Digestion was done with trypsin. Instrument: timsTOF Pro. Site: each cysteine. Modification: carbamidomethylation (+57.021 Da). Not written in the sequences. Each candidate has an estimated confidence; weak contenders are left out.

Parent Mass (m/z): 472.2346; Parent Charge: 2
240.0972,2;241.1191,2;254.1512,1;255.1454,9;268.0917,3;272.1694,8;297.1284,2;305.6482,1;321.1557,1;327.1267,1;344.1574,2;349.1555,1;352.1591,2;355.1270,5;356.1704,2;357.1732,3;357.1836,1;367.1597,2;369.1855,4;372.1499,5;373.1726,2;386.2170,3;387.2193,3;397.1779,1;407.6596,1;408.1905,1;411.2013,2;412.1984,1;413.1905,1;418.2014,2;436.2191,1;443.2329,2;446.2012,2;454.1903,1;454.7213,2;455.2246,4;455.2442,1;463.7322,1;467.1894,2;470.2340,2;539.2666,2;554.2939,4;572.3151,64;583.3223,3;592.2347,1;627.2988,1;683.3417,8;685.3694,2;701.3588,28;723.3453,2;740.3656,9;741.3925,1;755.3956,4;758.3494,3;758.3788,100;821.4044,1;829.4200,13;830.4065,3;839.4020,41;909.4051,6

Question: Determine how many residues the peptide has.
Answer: 9 residues in total.

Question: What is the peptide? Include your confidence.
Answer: {"NAGEVSNPR": 0.99}

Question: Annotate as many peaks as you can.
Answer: y2-NH3 (255.1454), y2 (272.1694), a4 (344.1574), b4-NH3 (355.1270), y3-NH3 (369.1855), b4 (372.1499), int(GEVS) (373.1726), y3 (386.2170), b5-NH3 (454.1903), y4-H2O (455.2442), y5-H2O (554.2939), y5 (572.3151), y6-H2O (683.3417), y6 (701.3588), y7-H2O (740.3656), y7 (758.3788), y8 (829.4200)

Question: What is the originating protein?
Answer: N-succinylarginine dihydrolase 2 (astB2, Q9A7W1), residues 32 to 40.

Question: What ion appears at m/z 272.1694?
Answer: The ion observed at m/z 272.1694 is y2. It represents the last 2 residues (PR), charge 1+.

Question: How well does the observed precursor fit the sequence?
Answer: The m/z should be 472.2332 in theory, so the error is +2.9 ppm.

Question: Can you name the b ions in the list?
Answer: b4.